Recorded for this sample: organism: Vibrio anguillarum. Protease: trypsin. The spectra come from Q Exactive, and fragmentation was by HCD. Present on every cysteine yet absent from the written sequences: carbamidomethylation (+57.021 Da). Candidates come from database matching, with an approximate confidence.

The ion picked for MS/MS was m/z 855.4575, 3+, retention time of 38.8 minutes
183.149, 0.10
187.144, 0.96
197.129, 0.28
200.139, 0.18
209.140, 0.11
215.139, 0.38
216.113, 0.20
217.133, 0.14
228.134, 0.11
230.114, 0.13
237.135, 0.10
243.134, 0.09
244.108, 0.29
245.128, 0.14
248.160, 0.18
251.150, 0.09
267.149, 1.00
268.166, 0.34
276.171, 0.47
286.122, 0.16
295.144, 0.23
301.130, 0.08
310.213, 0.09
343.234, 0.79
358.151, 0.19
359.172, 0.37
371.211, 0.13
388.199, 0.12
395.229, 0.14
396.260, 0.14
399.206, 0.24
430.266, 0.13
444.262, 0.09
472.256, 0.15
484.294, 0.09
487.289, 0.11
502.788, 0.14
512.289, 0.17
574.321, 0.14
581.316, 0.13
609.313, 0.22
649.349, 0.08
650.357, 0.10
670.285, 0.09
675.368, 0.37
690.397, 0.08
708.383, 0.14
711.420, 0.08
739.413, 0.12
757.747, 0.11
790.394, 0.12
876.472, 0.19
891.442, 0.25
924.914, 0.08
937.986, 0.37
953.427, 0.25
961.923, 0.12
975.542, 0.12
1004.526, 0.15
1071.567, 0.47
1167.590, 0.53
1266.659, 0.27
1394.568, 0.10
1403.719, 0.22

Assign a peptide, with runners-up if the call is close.
FFKPGLPFNLHVYLTDTSGSPVK (near certain, 99%)

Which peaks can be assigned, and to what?
267.149 = a2, 268.166 = int(PGL), 295.144 = b2, 343.234 = y3, 359.172 = int(PFN), 396.260 = int(KPGL), 430.266 = y4, 472.256 = int(LPFN), 487.289 = y5, 512.289 = int(PGLPF), 574.321 = y6, 609.313 = int(PFNLH), 675.368 = y7, 690.397 = b6, 708.383 = int(PFNLHV), 790.394 = y8, 891.442 = y9, 937.986 = y17^2, 1004.526 = y10, 1071.567 = y20^2, 1167.590 = y11, 1266.659 = y12, 1403.719 = y13